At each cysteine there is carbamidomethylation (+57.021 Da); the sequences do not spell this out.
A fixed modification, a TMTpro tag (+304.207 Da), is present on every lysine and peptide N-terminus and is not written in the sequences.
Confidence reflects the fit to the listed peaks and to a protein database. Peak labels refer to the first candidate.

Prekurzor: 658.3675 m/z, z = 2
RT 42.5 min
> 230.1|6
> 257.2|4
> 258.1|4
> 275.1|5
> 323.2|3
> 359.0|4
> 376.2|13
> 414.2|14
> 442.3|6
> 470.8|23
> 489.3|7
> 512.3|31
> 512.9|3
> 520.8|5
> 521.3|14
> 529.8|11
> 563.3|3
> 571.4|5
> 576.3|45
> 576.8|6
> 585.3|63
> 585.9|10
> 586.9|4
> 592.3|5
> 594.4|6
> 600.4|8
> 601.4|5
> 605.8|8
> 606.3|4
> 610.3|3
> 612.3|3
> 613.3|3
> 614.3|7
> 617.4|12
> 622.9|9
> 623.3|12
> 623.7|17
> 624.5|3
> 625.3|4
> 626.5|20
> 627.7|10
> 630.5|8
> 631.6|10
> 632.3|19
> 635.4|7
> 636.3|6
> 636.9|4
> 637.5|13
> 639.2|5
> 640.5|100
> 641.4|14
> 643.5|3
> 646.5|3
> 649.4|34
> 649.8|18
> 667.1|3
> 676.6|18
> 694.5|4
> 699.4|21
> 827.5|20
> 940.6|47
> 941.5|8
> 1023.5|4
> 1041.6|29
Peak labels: {"257.2": "y2-H2O+", "275.1": "y2+", "376.2": "y3+", "414.2": "a1+ or b5++", "442.3": "b1+", "470.8": "b6++", "489.3": "y4+", "512.3": "b7-H2O++ or b2-NH3+", "521.3": "b7++", "585.3": "b8++", "600.4": "b3+", "617.4": "y5+", "649.4": "precursor-H2O++", "699.4": "b4+", "827.5": "b5+", "940.6": "b6+", "941.5": "b6+ 13C", "1041.6": "b7+"}
Peptide candidates: {"HSAVQITQQ": "99%"}
PTMs: only the fixed ones
Chemical formula: C50[13C]7H95N15[15N]2O18
Bond coverage: 7 of 8
Organism: Streptomyces formicae
Measured neutral mass: 1314.720 Da
Residues whose order the peaks leave open: S2-A3

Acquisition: Material from Streptomyces formicae was analysed. Sample details: material: whole-cell biomass; medium: SFM agar; time: 5 days growth. Proteins were subjected to digestion with trypsin. Spectra were recorded on Orbitrap Eclipse using CID fragmentation. Fragment m/z values are accurate only to about 0.5.